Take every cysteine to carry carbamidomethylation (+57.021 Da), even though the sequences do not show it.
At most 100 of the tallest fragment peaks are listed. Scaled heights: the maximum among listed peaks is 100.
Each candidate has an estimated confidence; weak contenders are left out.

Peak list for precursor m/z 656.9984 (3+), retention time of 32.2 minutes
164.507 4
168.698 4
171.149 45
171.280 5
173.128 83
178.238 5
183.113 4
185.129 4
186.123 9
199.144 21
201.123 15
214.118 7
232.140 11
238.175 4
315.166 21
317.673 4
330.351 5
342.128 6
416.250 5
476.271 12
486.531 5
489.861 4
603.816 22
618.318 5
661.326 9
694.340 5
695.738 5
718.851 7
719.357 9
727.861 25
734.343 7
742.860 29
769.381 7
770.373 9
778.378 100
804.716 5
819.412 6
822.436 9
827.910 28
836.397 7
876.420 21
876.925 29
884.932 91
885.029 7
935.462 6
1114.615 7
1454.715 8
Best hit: SINVAYDFVRGEKEEGR [99%]
Chemical formula: C85H133N25O29
Calculated monoisotopic mass: 1967.9701 Da
Mass error: +1.7 ppm
Intensity explained: 67%
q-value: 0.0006
Organism: Flavobacterium johnsoniae
Precursor neutral mass: 1967.973 Da
Peaks accounted for: y2 232.140 | y5 618.318 | y10 2+ 603.816 | y11 2+ 661.326 | y12 2+ 742.860 | y13 2+ 778.378 | y14 2+ 827.910 | y15 2+ 884.932 | b2 201.123 | b3 315.166 | y12-NH3 2+ 734.343 | y13-H2O 2+ 769.381 | y15-NH3 2+ 876.420 | b2-H2O 183.113 | a2 173.128 | internal NV-CO 186.123 | internal NV 214.118 | y15-NH3 2+ isotope 876.925

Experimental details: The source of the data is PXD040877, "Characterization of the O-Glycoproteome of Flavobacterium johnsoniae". Sample from Flavobacterium johnsoniae UW101. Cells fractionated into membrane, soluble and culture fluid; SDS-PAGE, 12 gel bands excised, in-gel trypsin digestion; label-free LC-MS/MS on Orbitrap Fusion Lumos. Experimental condition: strain: UW101; extract: SDS-PAGE gel bands, trypsin digest. Proteolysis was carried out with trypsin. Instrument used: Orbitrap Fusion Lumos.